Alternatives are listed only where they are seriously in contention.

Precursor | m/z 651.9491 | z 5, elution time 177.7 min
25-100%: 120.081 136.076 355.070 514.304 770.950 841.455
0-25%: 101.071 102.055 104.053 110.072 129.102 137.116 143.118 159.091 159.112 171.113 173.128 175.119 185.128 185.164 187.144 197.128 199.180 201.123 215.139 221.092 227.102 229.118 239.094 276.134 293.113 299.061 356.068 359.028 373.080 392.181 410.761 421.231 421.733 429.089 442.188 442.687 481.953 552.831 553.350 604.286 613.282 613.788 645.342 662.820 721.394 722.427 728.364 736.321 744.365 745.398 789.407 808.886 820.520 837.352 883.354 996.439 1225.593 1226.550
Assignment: FGRDMETIGFAVYEVPPELVGQPAVHLKR, probability 90%
Chemical formula: C149H231N39O41S; Calculated monoisotopic mass: 3254.6910 Da; Mass error: +5.5 ppm; Cleavages seen: 12 of 28; Order taken from the database: F1-E6, I8-A11, P17-L19, V20-Q22, P23-V25, H26-K28
Assignments: 101.071 imm(Q) | 102.055 imm(E) | 104.053 imm(M) | 110.072 imm(H) | 120.081 imm(F) | 136.076 imm(Y) | 143.118 internal IG-CO | 171.113 internal IG | 175.119 y1 | 187.144 internal TI-CO | 197.128 internal VP | 201.123 internal EV-CO | 215.139 internal TI | 227.102 internal PE | 229.118 internal EV | 276.134 internal GFA | 293.113 internal YE | 392.181 internal VYE | 410.761 y7++ | 481.953 y13+++ | 514.304 y14+++ | 552.831 y10++ | 553.350 y4 | 604.286 b11-H2O++ | 613.282 b11++ | 613.788 b11++ isotope | 662.820 b12++ | 722.427 y13++ | 736.321 b6 | 744.365 b13++ | 770.950 y14++ | 808.886 b14++ | 820.520 y7 | 837.352 b7

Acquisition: The sample is from Homo sapiens. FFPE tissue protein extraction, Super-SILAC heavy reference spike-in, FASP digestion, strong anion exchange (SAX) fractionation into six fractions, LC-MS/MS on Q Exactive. Experimental condition: material: prostate tissue (FFPE radical prostatectomy); extract: whole cell protein extract, SAX fractionated; method: Super-SILAC spike-in reference, Q Exactive. Enzymatic digestion was performed using trypsin. The spectra were recorded with HCD fragmentation.